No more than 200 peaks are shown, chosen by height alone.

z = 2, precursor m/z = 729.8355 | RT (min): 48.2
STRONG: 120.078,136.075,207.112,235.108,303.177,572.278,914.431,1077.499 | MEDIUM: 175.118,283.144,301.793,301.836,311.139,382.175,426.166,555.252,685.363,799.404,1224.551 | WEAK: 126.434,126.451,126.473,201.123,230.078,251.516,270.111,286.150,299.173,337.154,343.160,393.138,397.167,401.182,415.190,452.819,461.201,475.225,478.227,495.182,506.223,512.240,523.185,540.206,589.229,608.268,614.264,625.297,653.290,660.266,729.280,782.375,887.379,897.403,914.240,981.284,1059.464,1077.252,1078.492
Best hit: AYFYDNLPGDQR - 99%
Mods: none
Formula: C66H91N17O21
Share of listed intensity explained: 81%
Bonds covered: 9 of 11
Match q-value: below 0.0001
Source protein: Acireductone dioxygenase (ADI1, A0A8S8ZF69)
Organism: Sordaria macrospora
Order taken from the database: A1-Y2, G9-D10
Fragment assignments:
* 175.118 = y1
* 303.177 = y2
* 475.225 = y4
* 572.278 = y5
* 685.363 = y6
* 799.404 = y7
* 914.431 = y8
* 1077.499 = y9
* 235.108 = b2
* 382.175 = b3
* 660.266 = b5
* 286.150 = y2-NH3
* 555.252 = y5-NH3
* 782.375 = y7-NH3
* 897.403 = y8-NH3
* 207.112 = a2
* 230.078 = int(DN)
* 283.144 = int(YF-CO)
* 311.139 = int(YF)
* 343.160 = int(DNL)
* 393.138 = int(YDN)
* 426.166 = int(FYD)
* 506.223 = int(YDNL)
* 540.206 = int(FYDN)
* 589.229 = int(YFYD)
* 136.075 = imm Y

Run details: The sample material stems from Sordaria macrospora. Sample conditions: strain: R19027 (wild type); genotype: wild type; genome: PRJNA391581; material: mycelium; time: 7 days; medium: BMM liquid medium; method: trypsin digestion, pH 8. Cleavage enzyme: trypsin.